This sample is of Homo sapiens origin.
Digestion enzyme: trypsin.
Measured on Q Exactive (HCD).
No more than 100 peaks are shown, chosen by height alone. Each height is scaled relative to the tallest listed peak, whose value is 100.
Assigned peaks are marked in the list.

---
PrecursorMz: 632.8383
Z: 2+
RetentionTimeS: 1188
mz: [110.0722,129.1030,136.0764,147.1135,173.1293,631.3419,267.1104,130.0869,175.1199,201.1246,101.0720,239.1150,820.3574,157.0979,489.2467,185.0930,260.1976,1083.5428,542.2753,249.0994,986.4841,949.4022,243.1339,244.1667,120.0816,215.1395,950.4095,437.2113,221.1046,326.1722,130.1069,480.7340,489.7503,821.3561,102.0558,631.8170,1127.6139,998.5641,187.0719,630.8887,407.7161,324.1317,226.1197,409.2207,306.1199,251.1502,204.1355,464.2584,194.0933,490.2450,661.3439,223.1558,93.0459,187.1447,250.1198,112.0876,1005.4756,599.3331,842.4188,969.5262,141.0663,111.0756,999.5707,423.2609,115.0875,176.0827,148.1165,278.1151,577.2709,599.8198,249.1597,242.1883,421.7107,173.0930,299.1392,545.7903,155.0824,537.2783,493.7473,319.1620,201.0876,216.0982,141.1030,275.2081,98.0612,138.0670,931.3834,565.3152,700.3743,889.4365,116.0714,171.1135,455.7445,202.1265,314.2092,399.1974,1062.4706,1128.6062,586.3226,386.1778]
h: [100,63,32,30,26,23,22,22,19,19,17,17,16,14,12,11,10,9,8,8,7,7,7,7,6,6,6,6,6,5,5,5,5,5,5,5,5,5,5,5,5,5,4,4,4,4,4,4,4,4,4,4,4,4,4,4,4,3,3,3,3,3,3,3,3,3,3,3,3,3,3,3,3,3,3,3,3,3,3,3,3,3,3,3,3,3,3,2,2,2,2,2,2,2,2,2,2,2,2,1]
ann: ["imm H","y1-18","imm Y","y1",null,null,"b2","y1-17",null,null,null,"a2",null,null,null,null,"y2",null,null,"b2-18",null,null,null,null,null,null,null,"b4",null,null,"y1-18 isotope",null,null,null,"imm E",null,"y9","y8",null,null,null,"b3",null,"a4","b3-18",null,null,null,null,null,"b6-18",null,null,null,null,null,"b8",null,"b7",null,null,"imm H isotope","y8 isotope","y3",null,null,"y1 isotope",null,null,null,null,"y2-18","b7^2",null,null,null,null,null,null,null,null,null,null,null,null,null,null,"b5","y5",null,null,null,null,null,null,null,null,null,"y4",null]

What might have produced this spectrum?
- HEGLKNYYLK: 0.99

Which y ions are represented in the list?
y1, y2, y3, y4, y5, y8 and y9.

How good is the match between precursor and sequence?
Referenced to the computed m/z of 632.8379, the error is +0.7 ppm.

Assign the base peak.
m/z 110.0722: imm H, the immonium ion of histidine.